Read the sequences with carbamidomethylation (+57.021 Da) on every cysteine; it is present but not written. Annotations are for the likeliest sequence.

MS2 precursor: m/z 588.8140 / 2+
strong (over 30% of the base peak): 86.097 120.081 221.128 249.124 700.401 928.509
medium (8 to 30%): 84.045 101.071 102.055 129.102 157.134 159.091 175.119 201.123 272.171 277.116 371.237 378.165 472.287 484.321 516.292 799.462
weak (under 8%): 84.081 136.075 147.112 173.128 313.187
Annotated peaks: 175.119 = y1 +R | 371.237 = y3 +PV | 484.321 = y4 +L | 700.401 = y6 +SE | 799.462 = y7 +V | 928.509 = y8 +E | 249.124 = b2 +TF | 378.165 = b3 +E | 221.128 = a2 | 277.116 = int. FE | 84.045 = E-18 immonium | 86.097 = L/I immonium | 102.055 = E immonium | 120.081 = F immonium
Candidate: TFEVSELPVR
Match probability: 0.99
Modified residues: none
Molecular formula: C53H85N13O17
Calculated mass: 1175.6186 Da
Explained intensity: 75%
Bond coverage: 6 of 9
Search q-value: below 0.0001
Measured neutral mass: 1175.613 Da

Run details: Conditions of this sample: organism: Thalassiosira pseudonana; strain: CCMP1335; material: whole cells; treatment: zinc added (no cobalt); time: log phase; medium: EDTA-buffered trace metal seawater medium. The digest was prepared with trypsin. Spectrometer: Q Exactive.